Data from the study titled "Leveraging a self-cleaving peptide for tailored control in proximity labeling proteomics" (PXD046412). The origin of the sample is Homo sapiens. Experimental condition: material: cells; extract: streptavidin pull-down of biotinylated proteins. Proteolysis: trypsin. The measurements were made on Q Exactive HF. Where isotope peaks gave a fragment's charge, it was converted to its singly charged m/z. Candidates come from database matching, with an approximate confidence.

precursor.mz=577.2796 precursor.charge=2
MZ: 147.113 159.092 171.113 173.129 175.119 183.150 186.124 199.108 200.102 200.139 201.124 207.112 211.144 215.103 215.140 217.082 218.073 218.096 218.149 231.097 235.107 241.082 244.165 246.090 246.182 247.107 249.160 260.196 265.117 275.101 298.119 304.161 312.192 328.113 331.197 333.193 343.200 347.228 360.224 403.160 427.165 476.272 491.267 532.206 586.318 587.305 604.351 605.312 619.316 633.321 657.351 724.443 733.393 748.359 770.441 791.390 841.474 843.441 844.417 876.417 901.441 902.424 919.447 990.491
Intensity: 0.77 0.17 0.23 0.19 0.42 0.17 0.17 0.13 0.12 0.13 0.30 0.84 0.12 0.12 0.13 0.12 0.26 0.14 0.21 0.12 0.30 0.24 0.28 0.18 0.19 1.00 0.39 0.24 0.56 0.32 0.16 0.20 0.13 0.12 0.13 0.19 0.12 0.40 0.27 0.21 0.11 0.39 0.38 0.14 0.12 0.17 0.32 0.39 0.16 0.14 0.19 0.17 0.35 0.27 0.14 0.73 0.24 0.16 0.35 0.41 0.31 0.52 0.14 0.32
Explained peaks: 147.113 is y1 | 159.092 is imm W | 207.112 is a2 | 235.107 is b2 | 260.196 is y2 | 347.228 is y3 | 476.272 is y4 | 532.206 is WEES internal | 587.305 is y5-H2O | 605.312 is y5 | 791.390 is y6 | 901.441 is y7-H2O | 902.424 is y7-NH3 | 919.447 is y7 | 990.491 is y8
Putative peptide: YAQWEESLK 99%
Modified residues: none | Chemical formula: C53H76N12O17 | Theoretical neutral mass: 1152.5451 Da | Cleavages seen: 8 of 8 | Residues the ladder does not order: none